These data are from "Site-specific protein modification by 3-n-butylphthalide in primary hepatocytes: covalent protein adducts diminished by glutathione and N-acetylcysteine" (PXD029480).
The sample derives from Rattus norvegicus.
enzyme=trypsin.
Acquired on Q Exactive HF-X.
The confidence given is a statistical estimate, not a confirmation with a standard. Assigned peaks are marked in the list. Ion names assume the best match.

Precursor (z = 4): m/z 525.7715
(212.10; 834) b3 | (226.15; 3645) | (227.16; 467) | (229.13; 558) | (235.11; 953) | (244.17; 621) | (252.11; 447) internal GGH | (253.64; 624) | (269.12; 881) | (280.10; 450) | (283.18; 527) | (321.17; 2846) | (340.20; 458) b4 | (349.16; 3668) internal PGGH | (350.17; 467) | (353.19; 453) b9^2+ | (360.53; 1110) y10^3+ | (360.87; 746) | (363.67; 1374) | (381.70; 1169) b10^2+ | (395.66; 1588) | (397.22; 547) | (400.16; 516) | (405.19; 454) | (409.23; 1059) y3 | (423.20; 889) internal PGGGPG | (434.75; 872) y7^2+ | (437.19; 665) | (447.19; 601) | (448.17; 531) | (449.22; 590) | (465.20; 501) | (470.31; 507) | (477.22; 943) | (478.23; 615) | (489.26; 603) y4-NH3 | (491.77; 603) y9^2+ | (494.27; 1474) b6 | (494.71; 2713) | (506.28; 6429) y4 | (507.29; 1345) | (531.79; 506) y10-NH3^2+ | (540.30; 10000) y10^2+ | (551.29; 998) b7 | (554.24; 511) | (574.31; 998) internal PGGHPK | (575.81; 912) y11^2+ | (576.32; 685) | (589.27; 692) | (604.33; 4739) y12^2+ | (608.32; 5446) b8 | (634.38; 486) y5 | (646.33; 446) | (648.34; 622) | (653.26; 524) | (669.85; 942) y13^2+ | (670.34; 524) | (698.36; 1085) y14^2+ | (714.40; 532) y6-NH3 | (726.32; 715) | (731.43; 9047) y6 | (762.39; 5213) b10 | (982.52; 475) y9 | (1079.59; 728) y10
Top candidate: GGPKPGGGPGMGAPGGHPKPPHR, probability 0.99
PTMs: none
Elemental formula: C91H142N32O24S
Share of listed intensity explained: 67%
Cleavages seen: 16 of 22
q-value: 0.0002
From protein: Splicing factor proline and glutamine rich (Sfpq, A0ABZ3NND6)
Taxon: Rattus norvegicus
Neutral mass: 2099.057 Da
Cleavage: one end was not made by the enzyme
Residues whose order the peaks leave open: G1-P3, P5-G6, P21-R23